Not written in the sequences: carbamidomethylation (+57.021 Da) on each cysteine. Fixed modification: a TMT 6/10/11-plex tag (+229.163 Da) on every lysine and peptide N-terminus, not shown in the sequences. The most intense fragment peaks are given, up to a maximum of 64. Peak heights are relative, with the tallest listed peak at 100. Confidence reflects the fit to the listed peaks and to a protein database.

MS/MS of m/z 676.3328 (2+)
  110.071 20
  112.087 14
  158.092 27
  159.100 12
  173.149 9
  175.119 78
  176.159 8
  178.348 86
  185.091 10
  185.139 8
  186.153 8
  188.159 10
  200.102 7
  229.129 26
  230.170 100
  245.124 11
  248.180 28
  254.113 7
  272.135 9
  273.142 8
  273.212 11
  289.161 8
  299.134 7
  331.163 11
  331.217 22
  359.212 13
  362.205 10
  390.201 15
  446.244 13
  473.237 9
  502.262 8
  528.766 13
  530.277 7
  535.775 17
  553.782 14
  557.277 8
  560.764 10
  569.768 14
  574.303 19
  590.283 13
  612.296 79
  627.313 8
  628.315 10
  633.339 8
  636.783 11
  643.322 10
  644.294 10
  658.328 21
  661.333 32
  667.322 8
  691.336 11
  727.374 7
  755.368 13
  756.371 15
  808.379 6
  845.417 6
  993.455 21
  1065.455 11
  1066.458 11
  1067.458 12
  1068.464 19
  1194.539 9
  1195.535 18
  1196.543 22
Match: ESQSPSSSASR [0.99]
PTMs: only the fixed ones
Formula: C50[13C]4H91N16[15N]O23
Error: -5.0 ppm
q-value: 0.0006
Annotated peaks: 175.12 is y1 +R | 691.34 is y7 | 993.46 is y10 +SQS | 359.21 is b1 +E | 446.24 is b2 +S | 574.30 is b3 +Q | 661.33 is b4 +S | 845.42 is b6 +PS | 158.09 is y1-NH3 | 245.12 is y2-NH3 | 557.28 is b3-NH3 | 643.32 is b4-H2O | 331.22 is a1 | 633.34 is a4 | 112.09 is immonium R-NH3 | 230.17 is whole tag

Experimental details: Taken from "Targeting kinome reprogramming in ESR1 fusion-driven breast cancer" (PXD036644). The study's record names Homo sapiens and Mus musculus. Experimental condition: material: patient-derived xenograft tumor; clinical group: ER-positive breast cancer; fraction: 05. Proteolytic enzyme: trypsin. Tandem mass spectra were obtained on LTQ Orbitrap by means of HCD fragmentation.